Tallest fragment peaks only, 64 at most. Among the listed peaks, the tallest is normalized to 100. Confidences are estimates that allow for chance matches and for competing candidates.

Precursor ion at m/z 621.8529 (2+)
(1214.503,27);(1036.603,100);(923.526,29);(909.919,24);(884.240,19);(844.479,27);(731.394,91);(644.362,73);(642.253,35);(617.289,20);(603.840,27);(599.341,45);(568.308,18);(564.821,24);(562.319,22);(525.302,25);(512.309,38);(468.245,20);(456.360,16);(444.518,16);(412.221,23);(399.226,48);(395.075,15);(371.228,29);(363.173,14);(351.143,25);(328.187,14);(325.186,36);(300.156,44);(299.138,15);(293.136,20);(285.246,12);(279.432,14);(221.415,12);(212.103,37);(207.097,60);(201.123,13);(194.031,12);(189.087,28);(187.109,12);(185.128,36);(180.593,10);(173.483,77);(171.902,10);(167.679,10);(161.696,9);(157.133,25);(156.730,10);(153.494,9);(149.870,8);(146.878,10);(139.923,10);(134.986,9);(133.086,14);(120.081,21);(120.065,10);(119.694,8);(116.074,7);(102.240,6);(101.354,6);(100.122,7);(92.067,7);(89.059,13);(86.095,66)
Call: ALDVLSPNLIST
ID confidence: 99%
Mods: none | Formula: C55H95N13O19 | Monoisotopic mass: 1241.6867 Da | Precursor error: +3.6 ppm | Matched intensity: 58% | Stretches of unproven order: A1-L2, P7-L9
Assigned peaks: 86.095 immonium L/I, 120.065 y1, 157.133 a2, 185.128 b2, 189.087 y2-H2O, 201.123 internal LS, 207.097 y2, 212.103 internal PN, 299.138 internal SPN, 300.156 b3, 325.186 internal PNL, 328.187 internal LDV, 371.228 a4, 399.226 b4, 412.221 internal LSPN, 512.309 b5, 525.302 internal PNLIS, 599.341 b6, 644.362 y6, 731.394 y7, 844.479 y8, 923.526 b9, 1036.603 b10

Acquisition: Derived from Homo sapiens. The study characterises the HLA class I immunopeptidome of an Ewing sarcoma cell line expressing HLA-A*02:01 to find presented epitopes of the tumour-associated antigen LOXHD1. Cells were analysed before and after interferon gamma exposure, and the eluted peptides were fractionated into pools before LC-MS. Sample conditions: run type: fraction series; strain: SK-N-MC expressing HLA-A*02:01; material: cells; health: Ewing sarcoma; treatment: untreated; extract: HLA class I peptides (bb7.2 immunoprecipitation); fraction: 7. No digest: the peptides were measured without adding a protease. Mass spectrometer used: Orbitrap Fusion.